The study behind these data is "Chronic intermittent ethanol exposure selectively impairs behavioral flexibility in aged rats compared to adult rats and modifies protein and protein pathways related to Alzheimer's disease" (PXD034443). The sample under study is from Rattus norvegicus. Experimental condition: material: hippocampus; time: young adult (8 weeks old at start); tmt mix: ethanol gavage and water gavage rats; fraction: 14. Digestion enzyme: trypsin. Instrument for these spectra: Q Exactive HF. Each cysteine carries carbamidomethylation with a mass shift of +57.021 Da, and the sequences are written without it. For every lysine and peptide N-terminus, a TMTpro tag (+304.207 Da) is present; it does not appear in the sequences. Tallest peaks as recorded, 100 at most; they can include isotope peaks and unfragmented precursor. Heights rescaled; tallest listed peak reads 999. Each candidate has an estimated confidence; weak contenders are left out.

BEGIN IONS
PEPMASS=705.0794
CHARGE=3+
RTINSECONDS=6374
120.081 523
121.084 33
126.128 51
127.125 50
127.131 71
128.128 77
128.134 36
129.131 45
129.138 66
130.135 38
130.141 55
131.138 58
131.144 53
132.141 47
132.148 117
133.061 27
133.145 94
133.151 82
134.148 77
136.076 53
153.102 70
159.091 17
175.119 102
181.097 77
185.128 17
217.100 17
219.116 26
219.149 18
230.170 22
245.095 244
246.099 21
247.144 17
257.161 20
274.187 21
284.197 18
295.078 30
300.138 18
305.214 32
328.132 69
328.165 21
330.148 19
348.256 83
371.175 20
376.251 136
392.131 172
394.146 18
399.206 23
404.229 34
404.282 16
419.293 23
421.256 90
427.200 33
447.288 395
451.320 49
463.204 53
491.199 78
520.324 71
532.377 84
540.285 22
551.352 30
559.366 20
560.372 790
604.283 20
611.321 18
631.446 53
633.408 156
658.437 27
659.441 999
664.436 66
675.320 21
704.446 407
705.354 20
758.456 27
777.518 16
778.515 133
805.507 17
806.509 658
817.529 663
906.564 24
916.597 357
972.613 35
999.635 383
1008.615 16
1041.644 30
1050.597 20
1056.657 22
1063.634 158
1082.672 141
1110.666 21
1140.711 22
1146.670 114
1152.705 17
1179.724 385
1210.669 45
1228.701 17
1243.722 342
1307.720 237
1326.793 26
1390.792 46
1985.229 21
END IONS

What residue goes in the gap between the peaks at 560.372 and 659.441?
The interval measures 99.069 and matches valine (V), residue mass 99.068.

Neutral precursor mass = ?
Applying (m/z − 1.00728) × 3 yields 2112.216 Da.

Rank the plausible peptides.
#1 AAIVFPM(ox)M(ox)VLALVFVR (prob. 0.99)

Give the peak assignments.
mz,ion
175.119,y1
274.187,y2
421.256,y3
520.324,y4
633.408,y5
817.529,y7
916.597,y8
1063.634,y9
1210.669,y10
1307.720,y11
376.251,b1
447.288,b2
560.372,b3
659.441,b4
806.509,b5
1050.597,b7
257.161,y2-NH3
404.229,y3-NH3
999.635,y9-CH4SO
1146.670,y10-CH4SO
1243.722,y11-CH4SO
1390.792,y12-CH4SO
348.256,a1
419.293,a2
532.377,a3
631.446,a4
778.515,a5
185.128,internal AI
217.100,internal PM(ox)-CO
219.149,internal VF-CO
245.095,internal PM(ox)
247.144,internal VF
284.197,internal AIV
295.078,internal M(ox)M(ox)
392.131,internal PM(ox)M(ox)
394.146,internal M(ox)M(ox)V
491.199,internal PM(ox)M(ox)V
604.283,internal PM(ox)M(ox)VL
675.320,internal PM(ox)M(ox)VLA
120.081,imm. F
305.214,intact tag
126.128,reporter
127.125,reporter
127.131,reporter
128.128,reporter
128.134,reporter
129.131,reporter
129.138,reporter
130.135,reporter
130.141,reporter
131.138,reporter
131.144,reporter
132.141,reporter
132.148,reporter
133.145,reporter
133.151,reporter
134.148,reporter
121.084,imm. F M+1
246.099,internal PM(ox) M+1

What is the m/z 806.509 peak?
The identity of the m/z 806.509 peak is b5: the first 5 residues (AAIVF), charge 1+.

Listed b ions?
b1, b2, b3, b4, b5 and b7.